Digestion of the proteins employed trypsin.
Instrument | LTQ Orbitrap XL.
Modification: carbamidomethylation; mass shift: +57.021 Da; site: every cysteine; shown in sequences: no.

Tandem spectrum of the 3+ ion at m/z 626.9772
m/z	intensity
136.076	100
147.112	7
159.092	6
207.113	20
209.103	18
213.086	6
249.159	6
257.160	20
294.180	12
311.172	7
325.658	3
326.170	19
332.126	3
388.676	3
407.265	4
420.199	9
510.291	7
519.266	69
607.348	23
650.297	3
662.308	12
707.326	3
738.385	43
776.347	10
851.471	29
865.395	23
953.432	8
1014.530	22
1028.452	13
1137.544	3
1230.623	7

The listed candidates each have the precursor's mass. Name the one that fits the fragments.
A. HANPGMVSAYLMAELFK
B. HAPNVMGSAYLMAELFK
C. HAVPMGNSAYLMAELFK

HAPNVMGSAYLMAELFK (B). b and y ions with a match: 12 for A, 15 for B and 11 for C.

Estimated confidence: 99%
Peak annotations: 136.08 -> immonium Y, 147.11 -> y1, 209.10 -> b2, 294.18 -> y2, 311.17 -> PNV internal, 325.66 -> b6++, 332.13 -> MAE internal, 388.68 -> b8-H2O++, 407.27 -> y3, 420.20 -> b4, 519.27 -> b5, 607.35 -> y5, 650.30 -> b6, 707.33 -> b7, 738.39 -> y6, 776.35 -> b8-H2O, 851.47 -> y7, 865.40 -> b9, 1014.53 -> y8, 1028.45 -> b10